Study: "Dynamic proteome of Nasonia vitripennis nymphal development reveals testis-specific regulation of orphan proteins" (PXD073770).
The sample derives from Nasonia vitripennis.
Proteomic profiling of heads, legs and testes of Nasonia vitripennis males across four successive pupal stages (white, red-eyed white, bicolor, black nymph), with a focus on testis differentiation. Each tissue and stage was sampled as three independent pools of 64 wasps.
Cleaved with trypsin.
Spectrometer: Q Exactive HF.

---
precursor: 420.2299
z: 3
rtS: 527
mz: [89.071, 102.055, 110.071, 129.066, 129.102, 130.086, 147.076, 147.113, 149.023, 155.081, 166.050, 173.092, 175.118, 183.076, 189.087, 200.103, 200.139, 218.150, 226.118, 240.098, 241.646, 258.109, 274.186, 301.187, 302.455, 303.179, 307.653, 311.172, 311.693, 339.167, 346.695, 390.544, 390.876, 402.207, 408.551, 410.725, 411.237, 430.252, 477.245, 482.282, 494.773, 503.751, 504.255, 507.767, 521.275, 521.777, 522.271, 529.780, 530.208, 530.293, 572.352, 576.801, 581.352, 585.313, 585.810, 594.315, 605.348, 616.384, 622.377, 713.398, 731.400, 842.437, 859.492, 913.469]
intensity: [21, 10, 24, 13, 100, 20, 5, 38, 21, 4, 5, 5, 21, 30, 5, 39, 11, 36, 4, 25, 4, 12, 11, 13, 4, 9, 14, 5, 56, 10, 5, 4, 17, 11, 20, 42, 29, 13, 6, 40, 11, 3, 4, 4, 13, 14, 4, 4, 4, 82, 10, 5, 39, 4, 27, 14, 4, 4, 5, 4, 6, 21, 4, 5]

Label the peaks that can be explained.
y(1)-H2O at 129.102; y(9)^2 at 530.293; b(2) at 200.103; y(1) at 147.113; y(2) at 218.150; b(2)-NH3 at 183.076; y(10)-NH3^2 at 585.810; y(1)-NH3 at 130.086; y(10)^2 at 594.315; y(9)-NH3^2 at 521.777; y(7)^2 at 430.252; b(9)^2 at 521.275; y(8)^2 at 494.773; y(2)-H2O at 200.139; E immonium at 102.055; y(6) at 731.400; y(10)-H2O^2 at 585.313; y(7) at 859.492; y(6)-H2O at 713.398; y(5) at 616.384

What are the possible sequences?
AQAEKDRLEAK
Posterior probability: 0.99
Could also be: none